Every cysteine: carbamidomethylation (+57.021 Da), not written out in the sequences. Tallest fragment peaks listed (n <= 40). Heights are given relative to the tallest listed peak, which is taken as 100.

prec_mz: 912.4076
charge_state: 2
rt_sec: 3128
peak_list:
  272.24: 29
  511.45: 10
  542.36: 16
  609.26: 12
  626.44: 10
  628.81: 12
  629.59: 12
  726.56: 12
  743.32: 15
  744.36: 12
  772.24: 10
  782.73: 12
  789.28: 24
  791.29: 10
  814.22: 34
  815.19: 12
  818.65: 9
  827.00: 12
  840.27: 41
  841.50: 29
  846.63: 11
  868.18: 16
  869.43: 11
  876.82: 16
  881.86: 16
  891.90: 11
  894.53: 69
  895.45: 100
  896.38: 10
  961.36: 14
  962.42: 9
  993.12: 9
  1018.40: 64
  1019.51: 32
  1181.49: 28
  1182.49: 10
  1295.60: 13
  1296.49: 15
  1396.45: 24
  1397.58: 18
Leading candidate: GNAGQTNYGFANSTMER(+6), probability 99%
Monoisotopic mass: 1822.8000 Da; Precursor mass error: +0.4 ppm; Intensity explained: 41%; From protein: Fatty acid synthase (Fasn, P19096); Location: 2020-2036
Peaks accounted for: 542.36 (y4), 743.32 (y6), 789.28 (b8-NH3), 791.29 (y14++), 814.22 (y7), 815.19 (y7 iso1), 827.00 (y15++), 961.36 (y8), 962.42 (y8 iso1), 1018.40 (y9), 1019.51 (y9 iso1), 1181.49 (y10), 1182.49 (y10 iso1), 1295.60 (y11), 1396.45 (y12), 1397.58 (y12 iso1)

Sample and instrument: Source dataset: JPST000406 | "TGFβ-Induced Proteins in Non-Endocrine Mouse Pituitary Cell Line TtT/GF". The material is from Mus musculus. Recorded for this sample: strain: TtT/GF; material: cultured cells; silac mix: vehicle (light) and TGFβ (heavy); fraction: fraction 13. Proteins were subjected to digestion with trypsin. Instrument: LTQ Orbitrap. Fragment masses are of low resolution, good to about 0.5 m/z.